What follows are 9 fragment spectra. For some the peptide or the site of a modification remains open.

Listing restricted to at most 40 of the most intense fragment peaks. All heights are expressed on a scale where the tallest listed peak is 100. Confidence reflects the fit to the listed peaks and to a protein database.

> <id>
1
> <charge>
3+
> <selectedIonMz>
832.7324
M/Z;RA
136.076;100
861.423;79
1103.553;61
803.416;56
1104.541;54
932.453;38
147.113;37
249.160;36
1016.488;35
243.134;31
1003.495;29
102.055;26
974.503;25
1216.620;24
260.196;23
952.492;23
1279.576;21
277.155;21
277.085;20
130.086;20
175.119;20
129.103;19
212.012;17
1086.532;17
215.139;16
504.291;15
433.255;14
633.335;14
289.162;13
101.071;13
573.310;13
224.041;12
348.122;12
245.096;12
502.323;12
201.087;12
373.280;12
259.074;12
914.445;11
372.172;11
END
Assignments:
147.113	y1
260.196	y2
373.280	y3
502.323	y4
803.416	y7
932.453	y8
1003.495	y9
1279.576	y11
433.255	b3
504.291	b4
633.335	b5
861.423	b7
974.503	b8
1103.553	b9
1216.620	b10
129.103	y1-H2O
130.086	y1-NH3
914.445	y8-H2O
1086.532	b9-NH3
201.087	internal-AE
215.139	internal-IE-CO
243.134	internal-IE
249.160	internal-YL-CO
259.074	internal-EM(+15.99)-H2O
277.085	internal-EM(+15.99)
277.155	internal-YL
348.122	internal-EM(+15.99)A
102.055	immonium E
136.076	immonium Y
Possible peptides:
#1 RYLAENNIEIEM(+15.99)AEGDEELLK picked at isotope +1 (moderate, 70%)
Observed mass: 2495.175 Da (M+1 peak)

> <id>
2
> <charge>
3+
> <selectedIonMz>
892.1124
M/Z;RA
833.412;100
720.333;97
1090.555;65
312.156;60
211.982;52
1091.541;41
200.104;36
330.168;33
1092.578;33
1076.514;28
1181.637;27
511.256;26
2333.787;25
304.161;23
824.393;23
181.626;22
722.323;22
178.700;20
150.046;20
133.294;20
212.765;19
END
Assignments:
304.161	y2
720.333	y6
833.412	y7
1090.555	y10
330.168	b3
312.156	b3-H2O
511.256	b5-H2O
200.104	internal-AQ
Possible peptides:
#1 ESIAQVAAISAADEEVGSLIAE(+14.02)AMER (very weak, 35%)
Observed mass: 2673.315 Da

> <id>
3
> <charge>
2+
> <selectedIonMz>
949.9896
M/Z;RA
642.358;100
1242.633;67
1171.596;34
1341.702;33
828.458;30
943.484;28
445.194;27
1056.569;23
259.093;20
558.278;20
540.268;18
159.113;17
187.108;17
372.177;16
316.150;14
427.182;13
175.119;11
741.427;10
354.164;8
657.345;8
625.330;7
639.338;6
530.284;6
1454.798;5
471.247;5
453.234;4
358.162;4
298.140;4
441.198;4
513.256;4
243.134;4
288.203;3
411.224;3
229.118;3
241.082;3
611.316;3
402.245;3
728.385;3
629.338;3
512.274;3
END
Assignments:
175.119	y1
288.203	y2
402.245	y3
642.358	y5
741.427	y6
828.458	y7
943.484	y8
1056.569	y9
1171.596	y10
1242.633	y11
1341.702	y12
1454.798	y13
187.108	b2
316.150	b3
445.194	b4
558.278	b5
657.345	b6
728.385	b7
625.330	y5-NH3
298.140	b3-H2O
427.182	b4-H2O
540.268	b5-H2O
639.338	b6-H2O
159.113	a2
530.284	a5
229.118	internal-VE
241.082	internal-EE-H2O
243.134	internal-EL
259.093	internal-EE
354.164	internal-EEL-H2O
358.162	internal-VEE
372.177	internal-EEL
471.247	internal-VEEL
Possible peptides:
#1 SVEELVADLDSVPE(+14.02)NIR (strong, 90%)
Elemental formula: C81H135N21O31; Observed mass: 1897.965 Da

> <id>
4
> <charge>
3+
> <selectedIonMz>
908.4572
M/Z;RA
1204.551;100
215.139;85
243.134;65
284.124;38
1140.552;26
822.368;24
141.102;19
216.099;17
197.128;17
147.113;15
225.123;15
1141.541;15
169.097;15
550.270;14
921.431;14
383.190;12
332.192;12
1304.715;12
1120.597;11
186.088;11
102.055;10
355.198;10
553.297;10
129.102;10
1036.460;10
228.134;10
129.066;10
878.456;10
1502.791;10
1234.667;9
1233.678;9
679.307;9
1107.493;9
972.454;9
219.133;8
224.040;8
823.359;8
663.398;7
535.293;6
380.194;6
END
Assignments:
147.113	y1
332.192	y3
550.270	y5
679.307	y6
822.368	y7
921.431	y8
1036.460	y9
1107.493	y10
1204.551	y11
243.134	b2
1120.597	b10
1233.678	b11
1304.715	b12
129.102	y1-H2O
1140.552	y11-CH4SO
225.123	b2-H2O
553.297	b5-H2O
1502.791	b14-NH3
102.055	a1
215.139	a2
141.102	internal-PA-CO
169.097	internal-PA
186.088	internal-AN
216.099	internal-NT
228.134	internal-LN
284.124	internal-PAD
383.190	internal-PADV
Possible peptides:
#1 ELLNTLADHLLANTPADVE(+14.02)EAM(+15.99)GQK (strong, 85%)
Elemental formula: C116H191N31O42S; Observed mass: 2722.350 Da

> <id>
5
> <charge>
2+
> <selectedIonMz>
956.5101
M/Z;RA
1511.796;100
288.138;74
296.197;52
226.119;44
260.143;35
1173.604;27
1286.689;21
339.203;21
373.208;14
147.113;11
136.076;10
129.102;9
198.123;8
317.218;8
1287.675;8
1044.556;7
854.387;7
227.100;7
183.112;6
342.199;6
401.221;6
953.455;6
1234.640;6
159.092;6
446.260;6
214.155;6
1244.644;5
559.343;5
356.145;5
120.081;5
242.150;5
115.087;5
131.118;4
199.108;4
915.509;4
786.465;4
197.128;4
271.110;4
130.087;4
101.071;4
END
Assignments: no ion series assigned
Possible peptides: no reliable match
Observed mass: 1911.006 Da

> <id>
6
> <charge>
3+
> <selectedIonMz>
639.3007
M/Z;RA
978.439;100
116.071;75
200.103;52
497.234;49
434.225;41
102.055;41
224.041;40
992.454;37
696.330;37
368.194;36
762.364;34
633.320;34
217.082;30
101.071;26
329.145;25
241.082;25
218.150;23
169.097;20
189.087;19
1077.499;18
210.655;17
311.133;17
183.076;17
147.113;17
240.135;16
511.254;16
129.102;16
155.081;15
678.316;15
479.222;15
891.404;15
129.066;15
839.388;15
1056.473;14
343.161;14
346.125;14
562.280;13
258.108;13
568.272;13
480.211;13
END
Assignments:
147.113	y1
218.150	y2
434.225	y4
562.280	y5
633.320	y6
762.364	y7
891.404	y8
978.439	y9
1077.499	y10
200.103	b2
329.145	b3
497.234	b5
568.272	b6
696.330	b7
839.388	b8
129.102	y1-H2O
183.076	b2-NH3
311.133	b3-H2O
479.222	b5-H2O
480.211	b5-NH3
678.316	b7-H2O
101.071	a1
169.097	internal-PA
189.087	internal-SE-CO
217.082	internal-SE
240.135	internal-PAA
343.161	internal-AQE(+14.02)
346.125	internal-SEE
368.194	internal-PAAQ
511.254	internal-PAAQE(+14.02)
102.055	immonium E
Possible peptides:
#1 QAEPAAQE(+14.02)VSEEAQSEAK (strong, 90%)
Elemental formula: C78H126N22O34; Observed mass: 1914.880 Da

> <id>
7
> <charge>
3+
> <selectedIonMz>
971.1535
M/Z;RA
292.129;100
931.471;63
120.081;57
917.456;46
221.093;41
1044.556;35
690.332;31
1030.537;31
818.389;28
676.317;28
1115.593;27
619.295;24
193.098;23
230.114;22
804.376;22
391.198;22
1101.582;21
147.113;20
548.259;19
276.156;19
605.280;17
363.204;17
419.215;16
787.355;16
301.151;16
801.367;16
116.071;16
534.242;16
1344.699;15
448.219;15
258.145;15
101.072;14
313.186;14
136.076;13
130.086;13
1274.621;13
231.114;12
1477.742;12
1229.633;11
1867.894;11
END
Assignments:
147.113	y1
276.156	y2
419.215	y3
548.259	y4
619.295	y5
690.332	y6
818.389	y7
931.471	y8
1044.556	y9
1115.593	y10
1344.699	y12
221.093	b2
292.129	b3
391.198	b4
448.219	b5
1867.894	b17
130.086	y1-NH3
258.145	y2-H2O
801.367	y7-NH3
1274.621	b12-NH3
193.098	a2
363.204	a4
230.114	internal-TQ
301.151	internal-TQA
313.186	internal-QAI
101.072	immonium Q
120.081	immonium F
136.076	immonium Y
Possible peptides:
#1 GYAVGQFNLNNLEFTQAILQAAEE(+14.02)EK (strong, 85%)
Elemental formula: C130H199N33O43; Observed mass: 2910.439 Da

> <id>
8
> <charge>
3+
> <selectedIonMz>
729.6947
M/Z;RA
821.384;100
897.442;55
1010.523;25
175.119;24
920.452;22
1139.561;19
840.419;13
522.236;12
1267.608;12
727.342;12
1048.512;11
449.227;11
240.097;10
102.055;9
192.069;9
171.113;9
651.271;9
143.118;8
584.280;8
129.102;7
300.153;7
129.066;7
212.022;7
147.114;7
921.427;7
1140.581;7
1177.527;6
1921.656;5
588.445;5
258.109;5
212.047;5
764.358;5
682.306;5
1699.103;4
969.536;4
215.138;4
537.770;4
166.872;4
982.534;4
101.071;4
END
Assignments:
175.119	y1
522.236	y4
651.271	y5
764.358	y6
821.384	y7
920.452	y8
1048.512	y9
584.280	b5
727.342	b6
840.419	b7
897.442	b8
449.227	b8²⁺
1010.523	b9
1139.561	b10
1267.608	b11
982.534	a9
143.118	internal-LG-CO
171.113	internal-LG
240.097	internal-EQ-H2O
258.109	internal-EQ
101.071	immonium Q
102.055	immonium E
Possible peptides:
#1 RPNTDE(+14.02)LGLEQVGIEMTDR (strong, 85%)
Elemental formula: C90H151N27O34S; Observed mass: 2186.062 Da

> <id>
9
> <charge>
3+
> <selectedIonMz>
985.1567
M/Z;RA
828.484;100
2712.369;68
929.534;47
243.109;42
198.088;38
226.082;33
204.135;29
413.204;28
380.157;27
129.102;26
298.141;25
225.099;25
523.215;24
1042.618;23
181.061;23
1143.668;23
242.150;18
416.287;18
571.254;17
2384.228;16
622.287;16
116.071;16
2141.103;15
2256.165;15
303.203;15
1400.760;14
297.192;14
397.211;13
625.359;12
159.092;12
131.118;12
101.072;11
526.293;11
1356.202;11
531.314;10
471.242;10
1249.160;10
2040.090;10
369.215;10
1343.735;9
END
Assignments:
204.135	y2
303.203	y3
416.287	y4
531.314	y5
828.484	y8
929.534	y9
1042.618	y10
1143.668	y11
1343.735	y13
1400.760	y14
2141.103	y20
1356.202	y25²⁺
243.109	b2
129.102	y1-H2O
225.099	b2-H2O
226.082	b2-NH3
380.157	b4-NH3
523.215	b5-NH3
622.287	b6-NH3
101.072	a1
297.192	internal-PAK
298.141	internal-PGE[+14.0157]
397.211	internal-PGE[+14.0157]V
413.204	internal-PSLD
471.242	internal-C[+71.0371]PAK
571.254	internal-PGE[+14.0157]VC[+71.0371]
625.359	internal-PSLDLV
159.092	immonium W
Possible peptides:
#1 QNPGE[+14.0157]VC[+71.0371]PAKWEEGGE[+14.0157]TLTPSLDLVGK (weak, 40%)
Observed mass: 2952.448 Da

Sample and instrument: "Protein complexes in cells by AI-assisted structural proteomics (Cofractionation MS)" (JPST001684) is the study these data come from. The analysed material came from Bacillus subtilis subsp. subtilis str. 168. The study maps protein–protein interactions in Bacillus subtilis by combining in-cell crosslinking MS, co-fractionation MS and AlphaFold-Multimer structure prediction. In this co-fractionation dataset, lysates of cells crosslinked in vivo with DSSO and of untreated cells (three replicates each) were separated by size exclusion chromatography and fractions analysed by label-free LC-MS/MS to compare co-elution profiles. The digestion used trypsin. The experiment used Q Exactive as its mass spectrometer.